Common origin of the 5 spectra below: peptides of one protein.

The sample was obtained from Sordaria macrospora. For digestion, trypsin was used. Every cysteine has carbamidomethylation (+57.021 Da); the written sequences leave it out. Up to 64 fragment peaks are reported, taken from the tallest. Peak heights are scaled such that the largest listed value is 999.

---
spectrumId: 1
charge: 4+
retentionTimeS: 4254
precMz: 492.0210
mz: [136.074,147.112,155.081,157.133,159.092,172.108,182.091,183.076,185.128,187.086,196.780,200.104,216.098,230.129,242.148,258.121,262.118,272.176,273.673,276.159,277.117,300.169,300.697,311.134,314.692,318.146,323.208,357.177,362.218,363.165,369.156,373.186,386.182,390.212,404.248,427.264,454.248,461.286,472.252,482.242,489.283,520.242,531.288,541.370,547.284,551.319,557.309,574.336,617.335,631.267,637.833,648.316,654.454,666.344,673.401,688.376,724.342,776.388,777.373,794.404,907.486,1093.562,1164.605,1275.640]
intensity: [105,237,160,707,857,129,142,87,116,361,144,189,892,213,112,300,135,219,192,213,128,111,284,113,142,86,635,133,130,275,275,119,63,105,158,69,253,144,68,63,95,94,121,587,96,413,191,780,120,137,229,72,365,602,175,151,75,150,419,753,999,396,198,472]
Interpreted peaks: 147.112 y1 +K, 276.159 y2 +E, 404.248 y3 +K, 551.319 y4 +F, 666.344 y5 +D, 794.404 y6 +Q, 907.486 y7 +L, 454.248 y7^2+, 1093.562 y8 +W, 547.284 y8^2+, 1164.605 y9 +A, 185.128 b2 +AI, 427.264 b4 +KN, 574.336 b5 +F, 673.401 b6 +V, 776.388 y6-H2O, 777.373 y6-NH3, 1275.640 y10-NH3, 637.833 y10-H2O^2+, 557.309 b5-NH3, 157.133 a2, 172.108 int. QA-CO, 200.104 int. QA, 230.129 int. AW-CO, 242.148 int. LQ, 258.121 int. AW, 262.118 int. NF, 272.176 int. WL-CO, 300.169 int. WL, 357.177 int. LQD, 386.182 int. QAW, 390.212 int. KNF, 489.283 int. KNFV, 520.242 int. DFKE, 159.092 immonium W
Plausible peptides: {"AIKNFVQAWLQDFKEK": 0.99}

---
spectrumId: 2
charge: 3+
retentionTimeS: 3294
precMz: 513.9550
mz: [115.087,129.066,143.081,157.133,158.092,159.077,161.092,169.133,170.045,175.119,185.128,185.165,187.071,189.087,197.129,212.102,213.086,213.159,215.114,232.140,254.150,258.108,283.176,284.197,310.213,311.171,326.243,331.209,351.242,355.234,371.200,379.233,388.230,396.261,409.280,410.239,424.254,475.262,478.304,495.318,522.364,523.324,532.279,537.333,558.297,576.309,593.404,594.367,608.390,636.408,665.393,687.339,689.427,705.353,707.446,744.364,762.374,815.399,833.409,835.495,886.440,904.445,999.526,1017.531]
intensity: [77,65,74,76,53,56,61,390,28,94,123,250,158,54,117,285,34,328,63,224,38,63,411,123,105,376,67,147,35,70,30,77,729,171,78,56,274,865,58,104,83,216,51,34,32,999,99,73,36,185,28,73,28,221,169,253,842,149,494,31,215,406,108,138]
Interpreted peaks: 175.119 y1 +R, 232.140 y2 +G, 331.209 y3 +V, 388.230 y4 +G, 475.262 y5 +S, 576.309 y6 +T, 705.353 y7 +E, 762.374 y8 +G, 833.409 y9 +A, 904.445 y10 +A, 1017.531 y11 +L, 212.102 b3 +GGP, 311.171 b4 +V, 424.254 b5 +I, 523.324 b6 +V, 636.408 b7 +L, 707.446 b8 +A, 835.495 b10 +AG, 158.092 y1-NH3, 215.114 y2-NH3, 371.200 y4-NH3, 558.297 y6-H2O, 687.339 y7-H2O, 744.364 y8-H2O, 815.399 y9-H2O, 886.440 y10-H2O, 999.526 y11-H2O, 689.427 b8-H2O, 283.176 a4, 396.261 a5, 115.087 int. AA-CO, 129.066 int. AG, 143.081 int. AA, 157.133 int. LA-CO, 159.077 int. GE-CO, 161.092 int. TS-CO, 169.133 int. PV-CO, 185.128 int. LA, 185.165 int. VI-CO, 187.071 int. GE, 189.087 int. TS, 197.129 int. PV, 213.159 int. VI, 254.150 int. GPV, 258.108 int. AGE, 284.197 int. VLA, 310.213 int. PVI, 326.243 int. IVL, 355.234 int. VLAA, 409.280 int. PVIV, 522.364 int. PVIVL, 593.404 int. PVIVLA
Plausible peptides: {"GGPVIVLAAGETSGVGR": 0.99}

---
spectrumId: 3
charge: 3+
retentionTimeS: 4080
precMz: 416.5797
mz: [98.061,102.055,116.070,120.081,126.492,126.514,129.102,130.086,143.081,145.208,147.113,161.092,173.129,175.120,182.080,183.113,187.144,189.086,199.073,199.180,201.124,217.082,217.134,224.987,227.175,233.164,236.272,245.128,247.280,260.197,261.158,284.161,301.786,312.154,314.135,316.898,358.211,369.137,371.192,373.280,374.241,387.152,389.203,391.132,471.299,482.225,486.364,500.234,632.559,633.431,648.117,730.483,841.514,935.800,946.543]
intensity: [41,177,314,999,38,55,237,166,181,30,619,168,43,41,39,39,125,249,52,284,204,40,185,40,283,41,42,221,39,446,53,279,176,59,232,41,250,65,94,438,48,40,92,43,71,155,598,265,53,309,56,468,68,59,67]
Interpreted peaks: 147.113 y1 +K, 260.197 y2 +I, 373.280 y3 +L, 187.144 y3^2+, 486.364 y4 +I, 633.431 y5 +F, 730.483 y6 +P, 189.086 b2 +ST, 389.203 b4 +IS, 129.102 y1-H2O, 130.086 y1-NH3, 841.514 y7-H2O, 284.161 b3-H2O, 371.192 b4-H2O, 500.234 b5-H2O, 161.092 a2, 173.129 int. IS-CO, 183.113 int. IS-H2O, 199.073 int. SE-H2O, 199.180 int. IL-CO, 201.124 int. IS, 217.082 int. SE, 217.134 int. PF-CO, 227.175 int. IL, 233.164 int. FI-CO, 245.128 int. PF, 261.158 int. FI, 314.135 int. SEP, 358.211 int. PFI, 374.241 int. FIL, 471.299 int. PFIL, 102.055 immonium E, 120.081 immonium F
Plausible peptides: {"STISEPFILIK": 0.99}

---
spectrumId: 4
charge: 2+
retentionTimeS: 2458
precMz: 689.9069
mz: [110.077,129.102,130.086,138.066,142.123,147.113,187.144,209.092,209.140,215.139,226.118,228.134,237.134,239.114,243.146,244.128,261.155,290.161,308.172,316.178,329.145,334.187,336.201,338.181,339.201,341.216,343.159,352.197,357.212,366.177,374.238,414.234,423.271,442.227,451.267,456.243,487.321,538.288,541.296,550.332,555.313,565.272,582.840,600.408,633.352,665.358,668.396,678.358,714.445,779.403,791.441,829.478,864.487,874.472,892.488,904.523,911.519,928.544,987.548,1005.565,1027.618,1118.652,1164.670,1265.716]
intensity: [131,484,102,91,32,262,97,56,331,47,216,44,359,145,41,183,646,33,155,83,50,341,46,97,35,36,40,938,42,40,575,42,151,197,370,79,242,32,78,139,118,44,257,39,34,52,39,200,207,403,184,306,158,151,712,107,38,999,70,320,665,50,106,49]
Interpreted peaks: 147.113 y1 +K, 261.155 y2 +N, 374.238 y3 +L, 487.321 y4 +I, 600.408 y5 +I, 714.445 y6 +N, 829.478 y7 +D, 928.544 y8 +V, 1027.618 y9 +V, 1164.670 y10 +H, 582.840 y10^2+, 1265.716 y11 +T, 215.139 b2 +LT, 352.197 b3 +H, 451.267 b4 +V, 550.332 b5 +V, 665.358 b6 +D, 779.403 b7 +N, 892.488 b8 +I, 1005.565 b9 +I, 1118.652 b10 +L, 129.102 y1-H2O, 130.086 y1-NH3, 243.146 y2-H2O, 244.128 y2-NH3, 357.212 y3-NH3, 911.519 y8-NH3, 334.187 b3-H2O, 874.472 b8-H2O, 987.548 b9-H2O, 187.144 a2, 423.271 a4, 864.487 a8, 209.140 int. HV-CO, 228.134 int. NI, 237.134 int. HV, 239.114 int. TH, 329.145 int. VDN, 336.201 int. HVV, 338.181 int. THV, 341.216 int. NII, 343.159 int. DNI, 442.227 int. VDNI, 456.243 int. DNII
Plausible peptides: {"LTHVVDNIILNK": 0.99}

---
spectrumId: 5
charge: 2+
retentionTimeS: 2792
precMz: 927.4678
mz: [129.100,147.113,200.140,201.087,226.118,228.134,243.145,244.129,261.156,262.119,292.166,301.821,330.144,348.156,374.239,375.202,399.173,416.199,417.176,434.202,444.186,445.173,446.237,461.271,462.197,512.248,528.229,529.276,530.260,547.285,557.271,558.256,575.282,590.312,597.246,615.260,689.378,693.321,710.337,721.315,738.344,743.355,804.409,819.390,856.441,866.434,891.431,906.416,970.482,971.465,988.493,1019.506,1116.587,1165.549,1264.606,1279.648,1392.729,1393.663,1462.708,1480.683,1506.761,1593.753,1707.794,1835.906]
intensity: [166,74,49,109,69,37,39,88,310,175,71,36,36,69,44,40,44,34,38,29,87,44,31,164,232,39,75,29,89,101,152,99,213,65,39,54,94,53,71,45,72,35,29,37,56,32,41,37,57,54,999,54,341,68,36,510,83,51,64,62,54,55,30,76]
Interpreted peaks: 147.113 y1 +K, 261.156 y2 +N, 374.239 y3 +I, 461.271 y4 +S, 590.312 y5 +E, 689.378 y6 +V, 804.409 y7 +D, 891.431 y8 +S, 988.493 y9 +P, 1116.587 y10 +K, 1279.648 y11 +Y, 1392.729 y12 +I, 1506.761 y13 +N, 201.087 b2 +EA, 348.156 b3 +F, 462.197 b4 +N, 575.282 b5 +I, 738.344 b6 +Y, 866.434 b7 +K, 1165.549 b10 +PSD, 1264.606 b11 +V, 1393.663 b12 +E, 1480.683 b13 +S, 129.100 y1-H2O, 243.145 y2-H2O, 244.129 y2-NH3, 970.482 y9-H2O, 971.465 y9-NH3, 330.144 b3-H2O, 444.186 b4-H2O, 445.173 b4-NH3, 557.271 b5-H2O, 558.256 b5-NH3, 721.315 b6-NH3, 434.202 a4, 547.285 a5, 200.140 int. NI-CO, 228.134 int. NI, 262.119 int. FN, 292.166 int. YK, 375.202 int. FNI, 446.237 int. AFNI, 528.229 int. PSDVE, 615.260 int. PSDVES
Plausible peptides: {"EAFNIYKPSDVESINK": 0.99}

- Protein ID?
  Uncharacterized protein (SMACR_01511, A0A8S8ZJU7).

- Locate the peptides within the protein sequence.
  GGPVIVLAAGETSGVGR (97-113), LTHVVDNIILNK (252-263), EAFNIYKPSDVESINK (439-454), STISEPFILIK (490-500), AIKNFVQAWLQDFKEK (531-546).

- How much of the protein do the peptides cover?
  Sequence coverage is 13% (72 of 570 residues).